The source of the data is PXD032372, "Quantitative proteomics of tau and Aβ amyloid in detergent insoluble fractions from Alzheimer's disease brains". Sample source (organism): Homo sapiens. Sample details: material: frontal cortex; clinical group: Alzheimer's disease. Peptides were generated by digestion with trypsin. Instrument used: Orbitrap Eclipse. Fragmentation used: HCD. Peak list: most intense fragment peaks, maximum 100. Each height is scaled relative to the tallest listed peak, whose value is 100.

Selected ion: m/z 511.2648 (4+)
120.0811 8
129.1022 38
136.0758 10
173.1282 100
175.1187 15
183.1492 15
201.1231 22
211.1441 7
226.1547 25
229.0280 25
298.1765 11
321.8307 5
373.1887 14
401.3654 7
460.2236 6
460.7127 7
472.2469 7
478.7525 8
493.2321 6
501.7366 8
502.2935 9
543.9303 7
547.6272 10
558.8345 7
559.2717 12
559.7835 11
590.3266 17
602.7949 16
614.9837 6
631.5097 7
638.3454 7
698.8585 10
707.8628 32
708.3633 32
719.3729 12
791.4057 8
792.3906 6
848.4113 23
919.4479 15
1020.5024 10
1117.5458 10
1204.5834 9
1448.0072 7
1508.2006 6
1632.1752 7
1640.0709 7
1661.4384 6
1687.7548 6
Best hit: SLSDPKPLSPTAEESAKER 0.99
Modified residues: none
Chemical formula: C86H144N24O33
Mass error: -1.3 ppm
Bond coverage: 10 of 18
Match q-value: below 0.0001
Source protein: Protein bassoon (BSN, Q9UPA5)
Protein positions: 2849-2867
Neutral mass: 2041.030 Da
Order not fixed by the main ion series: S1-L2, S3-K6, P7-L8, S15-E18
Assigned peaks: 173.1282 a2, 175.1187 y1, 183.1492 int. PL-CO, 201.1231 b2, 211.1441 int. PL, 226.1547 int. PK, 298.1765 int. PLS, 373.1887 y10 3+, 460.2236 y8 2+, 472.2469 y13 3+, 559.2717 y10 2+, 590.3266 y5, 602.7949 y11 2+, 698.8585 y13-H2O 2+, 707.8628 y13 2+, 708.3633 b7-NH3, 719.3729 y6, 848.4113 y7, 919.4479 y8, 1020.5024 y9, 1117.5458 y10, 1204.5834 y11